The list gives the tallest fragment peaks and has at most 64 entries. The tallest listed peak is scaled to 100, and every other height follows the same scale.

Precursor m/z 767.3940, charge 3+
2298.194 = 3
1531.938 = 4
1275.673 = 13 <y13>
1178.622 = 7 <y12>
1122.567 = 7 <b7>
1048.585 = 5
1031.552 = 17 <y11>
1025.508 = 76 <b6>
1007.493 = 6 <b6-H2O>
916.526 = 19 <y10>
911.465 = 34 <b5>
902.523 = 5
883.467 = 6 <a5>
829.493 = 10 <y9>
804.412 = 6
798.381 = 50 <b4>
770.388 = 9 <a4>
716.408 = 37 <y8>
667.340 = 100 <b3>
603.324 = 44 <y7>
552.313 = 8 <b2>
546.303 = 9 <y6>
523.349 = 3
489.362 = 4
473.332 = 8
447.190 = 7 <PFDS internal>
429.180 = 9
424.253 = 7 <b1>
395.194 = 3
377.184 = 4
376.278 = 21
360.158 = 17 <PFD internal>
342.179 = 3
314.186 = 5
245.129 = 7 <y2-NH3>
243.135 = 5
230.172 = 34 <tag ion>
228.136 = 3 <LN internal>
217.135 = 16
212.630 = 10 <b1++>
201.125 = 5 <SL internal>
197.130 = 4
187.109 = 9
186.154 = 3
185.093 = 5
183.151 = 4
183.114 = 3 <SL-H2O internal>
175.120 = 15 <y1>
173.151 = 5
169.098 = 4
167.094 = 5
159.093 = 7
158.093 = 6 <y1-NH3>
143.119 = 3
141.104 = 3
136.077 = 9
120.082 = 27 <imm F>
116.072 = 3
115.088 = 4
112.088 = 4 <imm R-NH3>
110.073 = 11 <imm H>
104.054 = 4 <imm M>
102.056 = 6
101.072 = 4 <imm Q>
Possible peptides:
1. [TMT6plex]-H[Carbamidomethyl]QDMLNPFDSLLGGGGLSR (prob. 0.90)
Bonds covered: 14 of 18
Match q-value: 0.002
Protein match: ATP-dependent Clp protease ATP-binding subunit (clpC2, Q0K1F3)
Location: 41-59
Species: Cupriavidus necator
Observed mass: 2299.160 Da

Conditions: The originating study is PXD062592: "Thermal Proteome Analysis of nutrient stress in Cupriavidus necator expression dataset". The specimen is from Cupriavidus necator H16. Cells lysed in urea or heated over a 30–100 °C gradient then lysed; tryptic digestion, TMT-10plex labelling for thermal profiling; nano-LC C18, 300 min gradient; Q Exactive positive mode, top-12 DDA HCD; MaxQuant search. Proteins were subjected to digestion with trypsin. These spectra were measured on Q Exactive. The software merged each recognised isotope cluster into one peak at charge 1.